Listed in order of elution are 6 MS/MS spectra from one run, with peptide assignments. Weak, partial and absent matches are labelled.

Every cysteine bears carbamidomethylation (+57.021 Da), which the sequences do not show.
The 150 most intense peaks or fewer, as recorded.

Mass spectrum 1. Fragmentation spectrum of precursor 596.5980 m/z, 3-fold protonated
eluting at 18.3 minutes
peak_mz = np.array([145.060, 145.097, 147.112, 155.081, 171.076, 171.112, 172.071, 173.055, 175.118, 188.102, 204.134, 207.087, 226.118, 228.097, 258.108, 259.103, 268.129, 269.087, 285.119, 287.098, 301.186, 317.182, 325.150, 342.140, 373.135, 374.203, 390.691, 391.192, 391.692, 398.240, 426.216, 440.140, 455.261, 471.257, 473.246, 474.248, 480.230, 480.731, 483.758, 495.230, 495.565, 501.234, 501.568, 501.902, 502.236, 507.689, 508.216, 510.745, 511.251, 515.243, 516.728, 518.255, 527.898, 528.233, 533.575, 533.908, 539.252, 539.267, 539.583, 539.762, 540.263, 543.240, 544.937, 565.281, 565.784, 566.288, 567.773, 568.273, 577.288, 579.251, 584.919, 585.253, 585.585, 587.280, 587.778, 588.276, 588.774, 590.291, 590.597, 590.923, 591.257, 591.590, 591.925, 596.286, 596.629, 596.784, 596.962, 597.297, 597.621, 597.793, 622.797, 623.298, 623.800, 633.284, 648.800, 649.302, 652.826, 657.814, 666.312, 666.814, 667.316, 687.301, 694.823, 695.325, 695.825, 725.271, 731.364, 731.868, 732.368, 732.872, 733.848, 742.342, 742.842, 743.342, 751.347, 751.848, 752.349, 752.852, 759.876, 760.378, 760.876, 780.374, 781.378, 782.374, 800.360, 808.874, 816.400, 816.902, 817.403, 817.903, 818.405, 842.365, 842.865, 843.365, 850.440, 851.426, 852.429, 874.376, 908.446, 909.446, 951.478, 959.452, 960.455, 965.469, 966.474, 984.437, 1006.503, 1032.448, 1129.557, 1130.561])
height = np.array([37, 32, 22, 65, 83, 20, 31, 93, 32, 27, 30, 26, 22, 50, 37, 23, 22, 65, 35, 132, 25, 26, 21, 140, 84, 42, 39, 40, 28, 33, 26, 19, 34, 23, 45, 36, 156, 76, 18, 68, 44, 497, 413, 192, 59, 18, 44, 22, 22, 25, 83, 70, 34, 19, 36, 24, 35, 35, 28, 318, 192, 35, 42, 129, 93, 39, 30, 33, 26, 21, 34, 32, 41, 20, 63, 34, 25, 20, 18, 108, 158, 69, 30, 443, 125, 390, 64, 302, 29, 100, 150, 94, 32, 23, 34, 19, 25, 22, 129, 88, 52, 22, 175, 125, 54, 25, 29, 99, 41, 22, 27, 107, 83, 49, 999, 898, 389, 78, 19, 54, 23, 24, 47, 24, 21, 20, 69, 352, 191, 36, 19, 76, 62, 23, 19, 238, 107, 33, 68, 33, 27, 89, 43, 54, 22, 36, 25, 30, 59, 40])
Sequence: DGNP(ox)GSDGLP(ox)GRDGSP(ox)GGK
Match confidence: 0.75
Lower-ranked matches: n/a
Labelled peaks: 147.112 is y1, 204.134 is y2, 374.203 is y4, 518.255 is y6, 633.284 is y7, 959.452 is y10, 480.230 is y10++, 1129.557 is y12, 565.281 is y12++, 622.797 is y13++, 666.312 is y14++, 694.823 is y15++, 751.347 is y16++, 173.055 is b2, 287.098 is b3, 501.234 is y6-NH3, 742.342 is y16-H2O++, 269.087 is b3-H2O, 440.140 is b5-NH3, 145.060 is a2, 259.103 is a3, 590.597 is prec-H2O+++, 590.923 is prec-NH3+++, 171.076 is int P(ox)G, 171.112 is int GL, 172.071 is int GN, 228.097 is int NP(ox), 258.108 is int P(ox)GS, 285.119 is int GNP(ox), 342.140 is int GNP(ox)G, 373.135 is int P(ox)GSD, 543.240 is int P(ox)GSDGL, 480.731 is y10++ iso1, 502.236 is y6-NH3 iso1, 565.784 is y12++ iso1, 566.288 is y12++ iso2, 591.257 is prec-NH3+++ iso1, 591.590 is prec-NH3+++ iso2, 591.925 is prec-NH3+++ iso3, 623.298 is y13++ iso1, 623.800 is y13++ iso2, 666.814 is y14++ iso1, 667.316 is y14++ iso2, 695.325 is y15++ iso1, 695.825 is y15++ iso2, 742.842 is y16-H2O++ iso1, 743.342 is y16-H2O++ iso2, 751.848 is y16++ iso1, 752.349 is y16++ iso2, 752.852 is y16++ iso3, 960.455 is y10 iso1, 1130.561 is y12 iso1

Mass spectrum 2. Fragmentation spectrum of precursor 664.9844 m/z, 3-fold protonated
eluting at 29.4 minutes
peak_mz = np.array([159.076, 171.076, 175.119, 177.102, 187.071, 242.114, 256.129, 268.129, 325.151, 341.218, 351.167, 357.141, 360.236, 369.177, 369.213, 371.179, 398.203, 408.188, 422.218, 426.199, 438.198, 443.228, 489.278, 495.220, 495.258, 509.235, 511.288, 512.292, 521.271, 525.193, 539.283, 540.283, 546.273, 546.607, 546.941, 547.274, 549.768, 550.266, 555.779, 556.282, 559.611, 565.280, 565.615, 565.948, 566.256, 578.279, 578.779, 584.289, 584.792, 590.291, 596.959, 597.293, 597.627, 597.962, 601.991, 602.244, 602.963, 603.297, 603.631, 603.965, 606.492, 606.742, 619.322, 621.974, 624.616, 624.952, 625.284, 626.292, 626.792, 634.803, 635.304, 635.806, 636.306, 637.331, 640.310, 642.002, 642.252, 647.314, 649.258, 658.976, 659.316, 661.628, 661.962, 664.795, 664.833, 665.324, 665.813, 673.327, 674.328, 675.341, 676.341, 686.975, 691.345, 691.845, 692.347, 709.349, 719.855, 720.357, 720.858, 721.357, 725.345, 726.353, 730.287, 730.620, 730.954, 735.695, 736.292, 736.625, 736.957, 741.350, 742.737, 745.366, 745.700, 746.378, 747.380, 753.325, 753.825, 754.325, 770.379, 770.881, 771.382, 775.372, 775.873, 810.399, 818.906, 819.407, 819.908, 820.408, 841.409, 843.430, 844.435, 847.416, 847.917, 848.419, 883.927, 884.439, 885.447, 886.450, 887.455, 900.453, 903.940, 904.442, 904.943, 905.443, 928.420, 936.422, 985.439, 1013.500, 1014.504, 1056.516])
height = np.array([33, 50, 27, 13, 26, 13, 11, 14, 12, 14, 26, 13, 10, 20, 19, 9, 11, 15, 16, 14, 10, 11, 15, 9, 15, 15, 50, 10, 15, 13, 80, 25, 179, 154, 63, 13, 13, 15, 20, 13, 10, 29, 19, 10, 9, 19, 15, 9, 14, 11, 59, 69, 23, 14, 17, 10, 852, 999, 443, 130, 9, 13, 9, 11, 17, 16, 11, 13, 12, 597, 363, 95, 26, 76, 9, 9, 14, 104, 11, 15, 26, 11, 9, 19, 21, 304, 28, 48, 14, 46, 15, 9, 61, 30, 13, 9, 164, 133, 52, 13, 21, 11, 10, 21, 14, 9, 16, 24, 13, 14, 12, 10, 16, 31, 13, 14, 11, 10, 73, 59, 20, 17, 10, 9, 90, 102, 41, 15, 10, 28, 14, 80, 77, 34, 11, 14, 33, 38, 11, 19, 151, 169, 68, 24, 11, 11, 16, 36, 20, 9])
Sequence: GEP(ox)GPTGLP(ox)GPP(ox)GERGGP(ox)GSR
Match confidence: 0.70
Lower-ranked matches: n/a
Labelled peaks: 175.119 is y1, 549.768 is y11++, 578.279 is y12++, 634.803 is y13++, 691.345 is y14++, 719.855 is y15++, 770.379 is y16++, 818.906 is y17++, 847.416 is y18++, 565.280 is y18+++, 903.940 is y19++, 602.963 is y19+++, 187.071 is b2, 357.141 is b4, 725.345 is b8, 626.292 is y13-NH3++, 810.399 is y17-NH3++, 159.076 is a2, 658.976 is prec-H2O+++, 256.129 is int GPT, 268.129 is int P(ox)GP, 325.151 is int GPP(ox)G, 369.177 is int P(ox)GPT, 369.213 is int PTGL, 426.199 is int P(ox)GPTG, 438.198 is int P(ox)GPP(ox)G, 539.283 is int P(ox)GPTGL, 540.283 is int P(ox)GPTGL iso1, 550.266 is y11++ iso1, 565.615 is y18+++ iso1, 565.948 is y18+++ iso2, 578.779 is y12++ iso1, 603.297 is y19+++ iso1, 603.631 is y19+++ iso2, 603.965 is y19+++ iso3, 626.792 is y13-NH3++ iso1, 635.304 is y13++ iso1, 635.806 is y13++ iso2, 636.306 is y13++ iso3, 659.316 is prec-H2O+++ iso1, 691.845 is y14++ iso1, 692.347 is y14++ iso2, 720.357 is y15++ iso1, 720.858 is y15++ iso2, 721.357 is y15++ iso3, 726.353 is b8 iso1, 770.881 is y16++ iso1, 771.382 is y16++ iso2, 819.407 is y17++ iso1, 819.908 is y17++ iso2, 820.408 is y17++ iso3, 847.917 is y18++ iso1, 848.419 is y18++ iso2, 904.442 is y19++ iso1, 904.943 is y19++ iso2, 905.443 is y19++ iso3

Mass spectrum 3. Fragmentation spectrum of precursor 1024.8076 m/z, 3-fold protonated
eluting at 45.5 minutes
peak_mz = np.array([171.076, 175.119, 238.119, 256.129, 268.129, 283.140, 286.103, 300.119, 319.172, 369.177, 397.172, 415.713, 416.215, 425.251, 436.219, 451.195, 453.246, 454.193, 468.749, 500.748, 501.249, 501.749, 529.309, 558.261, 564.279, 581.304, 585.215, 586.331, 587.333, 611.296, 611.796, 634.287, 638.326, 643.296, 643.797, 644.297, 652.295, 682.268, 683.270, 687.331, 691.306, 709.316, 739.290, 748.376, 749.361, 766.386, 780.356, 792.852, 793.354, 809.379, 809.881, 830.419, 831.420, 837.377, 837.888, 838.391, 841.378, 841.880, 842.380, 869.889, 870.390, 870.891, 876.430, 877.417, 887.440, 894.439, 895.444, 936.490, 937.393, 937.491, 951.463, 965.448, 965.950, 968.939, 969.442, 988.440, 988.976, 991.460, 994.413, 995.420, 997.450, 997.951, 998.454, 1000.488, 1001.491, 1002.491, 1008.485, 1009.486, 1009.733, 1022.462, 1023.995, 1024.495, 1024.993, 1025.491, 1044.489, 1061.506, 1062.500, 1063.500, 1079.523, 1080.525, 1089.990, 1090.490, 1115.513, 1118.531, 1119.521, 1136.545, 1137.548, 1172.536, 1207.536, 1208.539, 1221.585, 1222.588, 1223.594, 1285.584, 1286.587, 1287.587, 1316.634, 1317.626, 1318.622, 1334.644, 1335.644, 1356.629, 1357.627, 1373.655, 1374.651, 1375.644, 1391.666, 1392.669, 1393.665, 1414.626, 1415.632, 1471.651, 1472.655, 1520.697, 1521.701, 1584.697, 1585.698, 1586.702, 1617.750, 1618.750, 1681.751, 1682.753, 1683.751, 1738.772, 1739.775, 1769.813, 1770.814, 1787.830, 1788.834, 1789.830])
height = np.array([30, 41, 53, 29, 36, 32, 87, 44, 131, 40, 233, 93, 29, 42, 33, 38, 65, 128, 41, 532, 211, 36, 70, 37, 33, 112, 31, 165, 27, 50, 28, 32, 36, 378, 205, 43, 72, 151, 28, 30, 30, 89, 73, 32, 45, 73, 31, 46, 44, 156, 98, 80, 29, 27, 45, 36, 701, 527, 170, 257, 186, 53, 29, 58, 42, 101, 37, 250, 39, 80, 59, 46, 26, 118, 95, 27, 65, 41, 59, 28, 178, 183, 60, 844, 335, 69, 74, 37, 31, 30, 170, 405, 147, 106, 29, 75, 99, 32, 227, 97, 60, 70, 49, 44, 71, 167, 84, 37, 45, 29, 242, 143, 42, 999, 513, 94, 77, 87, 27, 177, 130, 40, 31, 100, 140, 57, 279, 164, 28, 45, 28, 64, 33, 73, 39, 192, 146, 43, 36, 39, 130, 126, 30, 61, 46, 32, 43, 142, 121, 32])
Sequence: GPQGLQGQQGGAGPTGPP(ox)GEP(ox)GDP(ox)GPM(ox)GPIGSR
Match confidence: 0.70
Lower-ranked matches: GPQGLQGQQGGAGPTGPP(ox)GEP(ox)GDP(ox)GP(ox)MGPIGSR (confidence 0.20)
Too few site-determining ions to place the modification firmly.
Labelled peaks under the best match: 175.119 is y1, 319.172 is y3, 529.309 is y5, 586.331 is y6, 830.419 is y8, 415.713 is y8++, 887.440 is y9, 1000.488 is y10, 500.748 is y10++, 1115.513 is y11, 558.261 is y11++, 1172.536 is y12, 1285.584 is y13, 643.296 is y13++, 1414.626 is y14, 1471.651 is y15, 1584.697 is y16, 792.852 is y16++, 1681.751 is y17, 841.378 is y17++, 1738.772 is y18, 869.889 is y18++, 968.939 is y20++, 997.450 is y21++, 1089.990 is y24++, 283.140 is b3, 453.246 is b5, 581.304 is b6, 638.326 is b7, 766.386 is b8, 894.439 is b9, 951.463 is b10, 1008.485 is b11, 1079.523 is b12, 1136.545 is b13, 1334.644 is b15, 1391.666 is b16, 1787.830 is b20, 936.490 is y10-CH4SO, 468.749 is y10-CH4SO++, 1221.585 is y13-CH4SO, 611.296 is y13-CH4SO++, 634.287 is y13-H2O++, 1520.697 is y16-CH4SO, 1617.750 is y17-CH4SO, 809.379 is y17-CH4SO++, 837.888 is y18-CH4SO++, 965.448 is y21-CH4SO++, 988.440 is y21-H2O++, 436.219 is b5-NH3, 564.279 is b6-NH3, 748.376 is b8-H2O, 749.361 is b8-NH3, 876.430 is b9-H2O, 877.417 is b9-NH3, 991.460 is b11-NH3, 1061.506 is b12-H2O, 1062.500 is b12-NH3, 1118.531 is b13-H2O, 1119.521 is b13-NH3, 1316.634 is b15-H2O, 1317.626 is b15-NH3, 1373.655 is b16-H2O, 1374.651 is b16-NH3, 1769.813 is b20-H2O, 1770.814 is b20-NH3, 425.251 is a5, 171.076 is int P(ox)G, 238.119 is int GPT-H2O, 256.129 is int GPT, 268.129 is int GPP(ox), 286.103 is int P(ox)GD, 300.119 is int P(ox)GE, 369.177 is int TGPP(ox), 397.172 is int PP(ox)GE, 585.215 is int P(ox)GEP(ox)GD, 416.215 is y8++ iso1, 501.249 is y10++ iso1, 501.749 is y10++ iso2, 587.333 is y6 iso1, 611.796 is y13-CH4SO++ iso1, 643.797 is y13++ iso1, 644.297 is y13++ iso2, 793.354 is y16++ iso1, 809.881 is y17-CH4SO++ iso1, 831.420 is y8 iso1, 838.391 is y18-CH4SO++ iso1, 841.880 is y17++ iso1, 842.380 is y17++ iso2, 870.390 is y18++ iso1, 870.891 is y18++ iso2, 895.444 is b9 iso1, 937.491 is y10-CH4SO iso1, 965.950 is y21-CH4SO++ iso1, 969.442 is y20++ iso1, 997.951 is y21++ iso1, 998.454 is y21++ iso2, 1001.491 is y10 iso1, 1002.491 is y10 iso2, 1009.486 is b11 iso1, 1063.500 is b12-NH3 iso1, 1080.525 is b12 iso1, 1090.490 is y24++ iso1, 1137.548 is b13 iso1, 1222.588 is y13-CH4SO iso1, 1223.594 is y13-CH4SO iso2, 1286.587 is y13 iso1, 1287.587 is y13 iso2, 1318.622 is b15-NH3 iso1, 1335.644 is b15 iso1, 1375.644 is b16-NH3 iso1, 1392.669 is b16 iso1, 1393.665 is b16 iso2, 1415.632 is y14 iso1, 1472.655 is y15 iso1, 1521.701 is y16-CH4SO iso1, 1585.698 is y16 iso1, 1586.702 is y16 iso2, 1618.750 is y17-CH4SO iso1, 1682.753 is y17 iso1, 1683.751 is y17 iso2, 1739.775 is y18 iso1, 1788.834 is b20 iso1, 1789.830 is b20 iso2

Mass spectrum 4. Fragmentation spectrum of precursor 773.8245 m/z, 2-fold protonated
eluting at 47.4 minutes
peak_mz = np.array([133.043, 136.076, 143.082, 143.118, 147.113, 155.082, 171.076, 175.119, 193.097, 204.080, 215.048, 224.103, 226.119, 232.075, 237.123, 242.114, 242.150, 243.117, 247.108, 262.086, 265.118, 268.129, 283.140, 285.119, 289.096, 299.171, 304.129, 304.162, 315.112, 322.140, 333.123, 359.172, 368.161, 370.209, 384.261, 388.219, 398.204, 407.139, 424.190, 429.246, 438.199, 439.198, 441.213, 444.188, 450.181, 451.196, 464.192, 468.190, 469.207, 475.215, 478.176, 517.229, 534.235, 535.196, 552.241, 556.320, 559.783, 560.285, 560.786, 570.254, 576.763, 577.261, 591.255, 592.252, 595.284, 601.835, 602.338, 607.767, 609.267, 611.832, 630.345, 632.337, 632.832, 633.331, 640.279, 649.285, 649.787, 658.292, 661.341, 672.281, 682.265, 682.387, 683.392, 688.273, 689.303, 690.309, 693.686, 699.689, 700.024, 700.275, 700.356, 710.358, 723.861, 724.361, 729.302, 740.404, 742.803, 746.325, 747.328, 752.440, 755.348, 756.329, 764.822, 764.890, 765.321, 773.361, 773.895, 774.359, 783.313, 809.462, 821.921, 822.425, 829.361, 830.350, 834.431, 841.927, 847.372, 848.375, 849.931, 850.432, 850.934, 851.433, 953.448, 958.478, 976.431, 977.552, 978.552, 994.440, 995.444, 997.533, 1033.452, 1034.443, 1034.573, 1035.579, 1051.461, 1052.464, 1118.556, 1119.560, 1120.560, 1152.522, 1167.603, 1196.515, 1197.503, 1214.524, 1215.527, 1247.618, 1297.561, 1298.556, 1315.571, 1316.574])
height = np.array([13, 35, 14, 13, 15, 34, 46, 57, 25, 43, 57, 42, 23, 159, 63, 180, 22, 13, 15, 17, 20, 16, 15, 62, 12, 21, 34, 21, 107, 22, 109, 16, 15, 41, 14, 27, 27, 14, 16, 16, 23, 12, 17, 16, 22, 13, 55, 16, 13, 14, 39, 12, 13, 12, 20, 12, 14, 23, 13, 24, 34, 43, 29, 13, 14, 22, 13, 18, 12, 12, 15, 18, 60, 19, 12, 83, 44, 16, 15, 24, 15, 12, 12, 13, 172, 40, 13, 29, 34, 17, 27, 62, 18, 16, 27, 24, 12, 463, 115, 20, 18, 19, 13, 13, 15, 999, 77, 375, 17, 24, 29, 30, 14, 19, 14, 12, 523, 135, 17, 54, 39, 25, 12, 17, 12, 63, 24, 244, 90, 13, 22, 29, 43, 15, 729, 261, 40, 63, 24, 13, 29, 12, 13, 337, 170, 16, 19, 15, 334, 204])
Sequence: ACTYGFTGPQCER
Match confidence: 0.99
Lower-ranked matches: n/a
Labelled peaks: 175.119 is y1, 304.162 is y2, 464.192 is y3, 689.303 is y5, 746.325 is y6, 847.372 is y7, 424.190 is y7++, 994.440 is y8, 1051.461 is y9, 1214.524 is y10, 607.767 is y10++, 1315.571 is y11, 658.292 is y11++, 232.075 is b2, 333.123 is b3, 700.275 is b6, 672.281 is y5-NH3, 729.302 is y6-NH3, 829.361 is y7-H2O, 830.350 is y7-NH3, 976.431 is y8-H2O, 1033.452 is y9-H2O, 1034.443 is y9-NH3, 517.229 is y9-H2O++, 1196.515 is y10-H2O, 1197.503 is y10-NH3, 1297.561 is y11-H2O, 649.285 is y11-H2O++, 315.112 is b3-H2O, 478.176 is b4-H2O, 535.196 is b5-H2O, 682.265 is b6-H2O, 783.313 is b7-H2O, 204.080 is a2, 764.822 is prec-H2O++, 155.082 is int GP, 226.119 is int PQ, 237.123 is int TY-CO, 247.108 is int TY-H2O, 262.086 is int CT, 265.118 is int TY, 283.140 is int GPQ, 289.096 is int QC, 304.129 is int TYG-H2O, 322.140 is int TYG, 368.161 is int YGF, 469.207 is int TYGF, 133.043 is imm. C(cam), 136.076 is imm. Y, 649.787 is y11-H2O++ iso1, 690.309 is y5 iso1, 747.328 is y6 iso1, 765.321 is prec-H2O++ iso1, 848.375 is y7 iso1, 995.444 is y8 iso1, 1052.464 is y9 iso1, 1215.527 is y10 iso1, 1298.556 is y11-H2O iso1, 1316.574 is y11 iso1

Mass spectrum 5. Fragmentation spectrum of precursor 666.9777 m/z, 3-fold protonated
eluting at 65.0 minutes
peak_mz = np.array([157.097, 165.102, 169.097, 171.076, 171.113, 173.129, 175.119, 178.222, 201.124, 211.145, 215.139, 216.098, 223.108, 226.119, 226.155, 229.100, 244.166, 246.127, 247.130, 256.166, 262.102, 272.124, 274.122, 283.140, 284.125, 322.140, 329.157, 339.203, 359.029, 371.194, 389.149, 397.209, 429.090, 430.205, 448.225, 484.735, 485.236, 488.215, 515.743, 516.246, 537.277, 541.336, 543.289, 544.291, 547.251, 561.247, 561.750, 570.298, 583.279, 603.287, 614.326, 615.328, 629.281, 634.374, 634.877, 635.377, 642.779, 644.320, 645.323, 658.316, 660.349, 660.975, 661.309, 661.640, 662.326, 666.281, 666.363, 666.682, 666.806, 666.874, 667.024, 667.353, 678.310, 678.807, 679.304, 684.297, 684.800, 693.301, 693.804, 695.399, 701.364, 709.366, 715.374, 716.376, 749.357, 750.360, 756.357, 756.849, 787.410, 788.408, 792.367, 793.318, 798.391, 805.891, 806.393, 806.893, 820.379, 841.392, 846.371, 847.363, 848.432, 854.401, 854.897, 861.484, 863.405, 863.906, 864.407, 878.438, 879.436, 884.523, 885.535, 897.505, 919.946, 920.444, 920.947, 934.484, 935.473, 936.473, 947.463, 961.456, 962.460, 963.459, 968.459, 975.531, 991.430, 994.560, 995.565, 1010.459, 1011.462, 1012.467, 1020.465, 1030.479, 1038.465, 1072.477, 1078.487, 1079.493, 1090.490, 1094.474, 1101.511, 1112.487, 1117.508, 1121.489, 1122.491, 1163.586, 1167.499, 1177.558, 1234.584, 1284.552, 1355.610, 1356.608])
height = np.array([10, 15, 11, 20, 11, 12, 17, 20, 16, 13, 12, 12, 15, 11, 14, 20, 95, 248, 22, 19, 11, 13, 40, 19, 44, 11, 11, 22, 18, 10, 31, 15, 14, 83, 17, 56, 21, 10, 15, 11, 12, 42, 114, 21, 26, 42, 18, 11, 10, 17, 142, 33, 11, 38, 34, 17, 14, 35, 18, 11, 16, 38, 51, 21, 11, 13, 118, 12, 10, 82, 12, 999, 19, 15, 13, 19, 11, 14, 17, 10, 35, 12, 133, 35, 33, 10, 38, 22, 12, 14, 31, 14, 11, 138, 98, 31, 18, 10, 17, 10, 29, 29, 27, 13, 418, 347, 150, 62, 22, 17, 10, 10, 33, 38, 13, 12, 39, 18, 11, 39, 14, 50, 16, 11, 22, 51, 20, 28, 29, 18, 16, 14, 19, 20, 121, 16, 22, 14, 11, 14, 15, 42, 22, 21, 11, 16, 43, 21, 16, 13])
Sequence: CIDVRPGYCYTALTN(-nh3)GR
Match confidence: 0.70
Lower-ranked matches: n/a
Labelled peaks: 175.119 is y1, 329.157 is y3, 430.205 is y4, 543.289 is y5, 614.326 is y6, 715.374 is y7, 878.438 is y8, 1038.465 is y9, 1355.610 is y12, 678.310 is y12++, 756.357 is y13++, 805.891 is y14++, 863.405 is y15++, 919.946 is y16++, 274.122 is b2, 389.149 is b3, 488.215 is b4, 644.320 is b5, 798.391 is b7, 961.456 is b8, 1121.489 is b9, 561.247 is b9++, 1284.552 is b10, 642.779 is b10++, 693.301 is b11++, 1020.465 is y9-H2O, 854.401 is y15-H2O++, 684.297 is b11-H2O++, 246.127 is a2, 660.975 is prec-H2O+++, 215.139 is int LT, 247.130 is a2 iso1, 544.291 is y5 iso1, 561.750 is b9++ iso1, 615.328 is y6 iso1, 645.323 is b5 iso1, 661.309 is prec-H2O+++ iso1, 661.640 is prec-H2O+++ iso2, 678.807 is y12++ iso1, 679.304 is y12++ iso2, 684.800 is b11-H2O++ iso1, 693.804 is b11++ iso1, 716.376 is y7 iso1, 806.393 is y14++ iso1, 806.893 is y14++ iso2, 854.897 is y15-H2O++ iso1, 863.906 is y15++ iso1, 864.407 is y15++ iso2, 879.436 is y8 iso1, 920.444 is y16++ iso1, 920.947 is y16++ iso2, 962.460 is b8 iso1, 1122.491 is b9 iso1, 1356.608 is y12 iso1

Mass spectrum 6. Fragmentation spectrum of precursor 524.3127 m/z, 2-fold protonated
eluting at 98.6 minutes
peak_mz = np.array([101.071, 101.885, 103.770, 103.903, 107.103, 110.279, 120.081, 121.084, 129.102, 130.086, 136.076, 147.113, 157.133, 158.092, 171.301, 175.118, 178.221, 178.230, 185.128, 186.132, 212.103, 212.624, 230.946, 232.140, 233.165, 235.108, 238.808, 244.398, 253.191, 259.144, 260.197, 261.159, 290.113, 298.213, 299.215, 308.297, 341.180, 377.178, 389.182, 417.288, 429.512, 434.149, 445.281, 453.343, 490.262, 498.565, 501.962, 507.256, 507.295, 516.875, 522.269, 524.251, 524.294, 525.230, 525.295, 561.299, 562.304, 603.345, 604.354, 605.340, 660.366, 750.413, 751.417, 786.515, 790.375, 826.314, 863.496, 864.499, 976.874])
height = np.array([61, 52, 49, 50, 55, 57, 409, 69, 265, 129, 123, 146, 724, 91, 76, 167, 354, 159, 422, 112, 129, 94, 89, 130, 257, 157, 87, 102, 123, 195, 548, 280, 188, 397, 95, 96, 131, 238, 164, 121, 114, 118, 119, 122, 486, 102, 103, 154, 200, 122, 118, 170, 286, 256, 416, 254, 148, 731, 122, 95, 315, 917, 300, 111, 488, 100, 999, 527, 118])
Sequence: AILFLLSDR
Match confidence: 0.99
Lower-ranked matches: n/a
Labelled peaks: 175.118 is y1, 377.178 is y3, 490.262 is y4, 603.345 is y5, 750.413 is y6, 863.496 is y7, 185.128 is b2, 298.213 is b3, 445.281 is b4, 158.092 is y1-NH3, 157.133 is a2, 417.288 is a4, 233.165 is int LF-CO, 261.159 is int LF, 120.081 is imm. F, 121.084 is imm. F iso1, 186.132 is b2 iso1, 299.215 is b3 iso1, 604.354 is y5 iso1, 751.417 is y6 iso1, 864.499 is y7 iso1

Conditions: The sample was prepared from Homo sapiens. The digesting enzyme was trypsin. Acquisition: HCD on Orbitrap Fusion Lumos.